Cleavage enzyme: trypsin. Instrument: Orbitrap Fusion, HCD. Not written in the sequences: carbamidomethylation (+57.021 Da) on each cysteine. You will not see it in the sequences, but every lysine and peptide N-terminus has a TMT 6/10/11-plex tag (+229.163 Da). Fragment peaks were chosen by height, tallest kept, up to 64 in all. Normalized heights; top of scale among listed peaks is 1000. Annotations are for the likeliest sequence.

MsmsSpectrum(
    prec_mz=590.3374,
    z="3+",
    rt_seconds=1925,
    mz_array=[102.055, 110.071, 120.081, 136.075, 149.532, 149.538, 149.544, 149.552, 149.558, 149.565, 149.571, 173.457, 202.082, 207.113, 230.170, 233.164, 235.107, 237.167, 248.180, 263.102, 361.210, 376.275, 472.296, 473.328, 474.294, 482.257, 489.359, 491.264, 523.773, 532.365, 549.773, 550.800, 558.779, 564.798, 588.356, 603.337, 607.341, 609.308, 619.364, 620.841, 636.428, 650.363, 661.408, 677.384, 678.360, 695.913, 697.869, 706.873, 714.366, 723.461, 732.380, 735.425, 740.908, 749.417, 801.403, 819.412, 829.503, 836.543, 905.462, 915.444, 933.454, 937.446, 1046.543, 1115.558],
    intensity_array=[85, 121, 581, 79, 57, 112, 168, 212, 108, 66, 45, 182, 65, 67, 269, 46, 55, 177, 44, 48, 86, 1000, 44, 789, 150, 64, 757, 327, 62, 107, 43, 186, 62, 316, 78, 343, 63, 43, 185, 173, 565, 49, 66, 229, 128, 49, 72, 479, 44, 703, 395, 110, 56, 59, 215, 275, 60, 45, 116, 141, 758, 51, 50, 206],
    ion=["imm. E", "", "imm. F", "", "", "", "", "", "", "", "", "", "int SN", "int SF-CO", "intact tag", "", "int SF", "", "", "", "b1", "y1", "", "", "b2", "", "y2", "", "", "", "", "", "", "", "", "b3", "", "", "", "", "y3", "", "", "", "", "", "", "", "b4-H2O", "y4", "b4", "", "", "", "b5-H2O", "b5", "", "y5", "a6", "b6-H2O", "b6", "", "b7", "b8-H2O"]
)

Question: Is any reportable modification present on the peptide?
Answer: None.

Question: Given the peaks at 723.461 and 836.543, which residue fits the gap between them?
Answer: Between the peaks lies a gap of 113.082, matching leucine or isoleucine (L/I), for which the residue mass is 113.084.

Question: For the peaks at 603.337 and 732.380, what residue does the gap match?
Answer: Observed difference: 129.043. Matching residue: glutamate (E). Residue mass: 129.043.

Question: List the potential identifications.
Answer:
1) MLEESNLSFLK (confidence 99%)

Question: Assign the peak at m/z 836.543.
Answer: Peak at m/z 836.543, assigned y5: the last 5 residues (LSFLK), charge 1+.

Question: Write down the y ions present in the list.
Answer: y1, y2, y3, y4 and y5.